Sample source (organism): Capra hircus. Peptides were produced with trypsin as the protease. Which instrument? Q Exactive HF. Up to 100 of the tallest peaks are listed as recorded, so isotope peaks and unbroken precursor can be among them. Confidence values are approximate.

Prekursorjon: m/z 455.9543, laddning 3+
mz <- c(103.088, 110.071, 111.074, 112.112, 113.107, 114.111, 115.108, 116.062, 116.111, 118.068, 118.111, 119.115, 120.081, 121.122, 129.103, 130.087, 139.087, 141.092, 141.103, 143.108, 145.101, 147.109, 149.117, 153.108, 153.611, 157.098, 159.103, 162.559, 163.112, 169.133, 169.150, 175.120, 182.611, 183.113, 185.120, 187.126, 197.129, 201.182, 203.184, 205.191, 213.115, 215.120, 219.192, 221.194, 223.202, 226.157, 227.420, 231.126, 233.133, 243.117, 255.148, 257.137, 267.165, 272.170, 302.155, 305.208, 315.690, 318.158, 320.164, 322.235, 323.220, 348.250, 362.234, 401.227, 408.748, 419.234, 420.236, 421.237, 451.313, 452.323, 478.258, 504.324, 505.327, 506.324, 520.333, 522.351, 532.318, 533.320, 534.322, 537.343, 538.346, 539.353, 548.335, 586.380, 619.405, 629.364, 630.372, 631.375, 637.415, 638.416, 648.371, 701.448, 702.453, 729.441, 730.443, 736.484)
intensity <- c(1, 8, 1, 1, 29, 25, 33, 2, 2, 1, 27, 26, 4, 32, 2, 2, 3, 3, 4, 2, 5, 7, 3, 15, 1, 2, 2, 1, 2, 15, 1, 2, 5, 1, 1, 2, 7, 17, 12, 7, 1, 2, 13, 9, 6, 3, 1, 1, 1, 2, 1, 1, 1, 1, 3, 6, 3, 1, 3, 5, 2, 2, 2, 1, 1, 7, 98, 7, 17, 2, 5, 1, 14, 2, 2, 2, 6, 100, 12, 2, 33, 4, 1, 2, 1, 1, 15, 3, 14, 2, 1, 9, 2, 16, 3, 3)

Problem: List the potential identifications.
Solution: [iTRAQ8plex]-DLPVVSK[iTRAQ8plex]
How sure: 99%

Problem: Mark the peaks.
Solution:
ion	m/z
reporter	113.107
reporter	114.111
reporter	115.108
reporter	116.111
reporter	118.111
reporter	119.115
reporter	121.122
internal-PV-CO	169.133
internal-PV	197.129
whole tag	305.208
b(1)	420.236
b(1) M+1	421.237
y(1)	451.313
a(2)	505.327
y(2)-H2O	520.333
b(2)	533.320
b(2) M+1	534.322
y(2)	538.346
y(2) M+1	539.353
y(3)-H2O	619.405
b(3)	630.372
b(3) M+1	631.375
y(3)	637.415
y(3) M+1	638.416
a(4)	701.448
a(4) M+1	702.453
b(4)	729.441
b(4) M+1	730.443
y(4)	736.484

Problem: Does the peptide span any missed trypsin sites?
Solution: Zero.

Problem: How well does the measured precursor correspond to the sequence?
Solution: Error -5.7 ppm vs. calculated m/z 455.9569.

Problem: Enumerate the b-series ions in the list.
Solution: b1, b2, b3 and b4.

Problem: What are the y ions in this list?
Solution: y1, y2, y3 and y4.